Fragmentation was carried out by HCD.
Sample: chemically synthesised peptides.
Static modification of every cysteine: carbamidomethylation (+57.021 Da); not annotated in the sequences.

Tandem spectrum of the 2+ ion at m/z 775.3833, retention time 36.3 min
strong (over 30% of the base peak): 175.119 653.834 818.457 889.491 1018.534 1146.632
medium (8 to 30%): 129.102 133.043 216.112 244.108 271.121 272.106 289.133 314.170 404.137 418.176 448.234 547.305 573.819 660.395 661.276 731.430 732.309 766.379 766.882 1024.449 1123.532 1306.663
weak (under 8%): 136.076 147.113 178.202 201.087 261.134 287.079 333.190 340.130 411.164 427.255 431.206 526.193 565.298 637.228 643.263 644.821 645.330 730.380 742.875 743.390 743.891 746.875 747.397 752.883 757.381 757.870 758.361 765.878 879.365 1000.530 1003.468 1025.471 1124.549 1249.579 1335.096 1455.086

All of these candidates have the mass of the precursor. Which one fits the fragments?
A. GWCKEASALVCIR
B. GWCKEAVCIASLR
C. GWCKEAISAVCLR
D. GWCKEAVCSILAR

A, peptide GWCKEASALVCIR. Matches among the b and y ions: 18 for A, 13 for B, 16 for C and 13 for D.

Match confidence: 99%
Fragment matches: {"133.043": "imm(C(cam))", "175.119": "y1+", "201.087": "internal-EA", "216.112": "a2+", "244.108": "b2+", "289.133": "internal-CK", "404.137": "b3+", "418.176": "internal-CKE", "431.206": "y3-NH3+", "448.234": "y3+", "547.305": "y4+", "573.819": "y10++", "643.263": "b5-H2O+", "653.834": "y11++", "660.395": "y5+", "661.276": "b5+", "731.430": "y6+", "732.309": "b6+", "746.875": "y12++", "766.379": "parent-H2O++", "766.882": "parent-H2O++ iso1", "818.457": "y7+", "889.491": "y8+", "1000.530": "y9-H2O+", "1003.468": "b9+", "1018.534": "y9+", "1146.632": "y10+", "1306.663": "y11+"}